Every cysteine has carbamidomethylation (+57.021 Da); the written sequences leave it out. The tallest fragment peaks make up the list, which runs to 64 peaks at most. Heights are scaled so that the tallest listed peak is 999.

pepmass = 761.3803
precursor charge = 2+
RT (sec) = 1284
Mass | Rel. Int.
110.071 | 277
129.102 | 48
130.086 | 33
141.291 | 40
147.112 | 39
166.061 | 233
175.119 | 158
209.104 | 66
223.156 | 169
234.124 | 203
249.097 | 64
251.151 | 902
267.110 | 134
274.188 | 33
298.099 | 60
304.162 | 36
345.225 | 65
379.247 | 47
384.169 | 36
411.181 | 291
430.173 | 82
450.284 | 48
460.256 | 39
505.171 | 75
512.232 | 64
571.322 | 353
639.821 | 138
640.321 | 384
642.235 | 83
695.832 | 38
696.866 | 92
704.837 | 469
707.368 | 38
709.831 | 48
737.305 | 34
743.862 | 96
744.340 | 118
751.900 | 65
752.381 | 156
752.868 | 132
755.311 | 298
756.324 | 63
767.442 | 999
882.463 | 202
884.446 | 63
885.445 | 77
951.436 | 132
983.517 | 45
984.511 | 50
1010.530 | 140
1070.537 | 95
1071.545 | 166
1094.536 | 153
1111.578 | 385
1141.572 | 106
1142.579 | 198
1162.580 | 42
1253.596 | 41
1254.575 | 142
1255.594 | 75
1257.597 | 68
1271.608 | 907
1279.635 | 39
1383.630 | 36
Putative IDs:
#1 LHCTQDPVPEAVR (prob. 99%)
Modified residues: only the fixed ones
Elemental formula: C64H104N20O21S
Bond coverage: 10 of 12
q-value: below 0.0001
Source protein: COMM domain-containing protein 7 (Commd7, Q8BG94)
Residues: 4-16
Taxon: Mus musculus
Measured neutral mass: 1520.746 Da
Peak labels: 767.44 y_7, 1271.61 y_11, 251.15 b_2, 704.84 y_12²⁺, 1111.58 y_10, 571.32 y_5, 755.31 b_6, 411.18 b_3, 110.07 H immonium, 882.46 y_8, 223.16 a_2, 175.12 y_1, 1254.58 y_11-NH3, 1010.53 y_9, 752.87 prec-NH3²⁺, 951.44 b_8, 505.17 int(CTQD), 345.23 y_3, 512.23 b_4, 298.10 int(HC), 1253.60 y_11-H2O, 695.83 y_12-H2O²⁺, 737.31 b_6-H2O, 274.19 y_2
Apparently also in the isolation window: KLHASVEALVCHR, charge 2, m/z 760.41; its peaks: 379.25 b_3, 450.28 b_4, 884.45 y_7, 983.52 y_8, 1070.54 y_9, 1141.57 y_10

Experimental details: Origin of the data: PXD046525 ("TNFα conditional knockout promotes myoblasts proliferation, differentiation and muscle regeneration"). Species sampled: Mus musculus. Sample conditions: material: primary myoblasts; genotype: floxed control (Tnf flox); time: 2 days differentiation; extract: cytoplasmic protein fraction. Protein cleavage by trypsin. MS/MS on Orbitrap Exploris 480, fragmentation by HCD.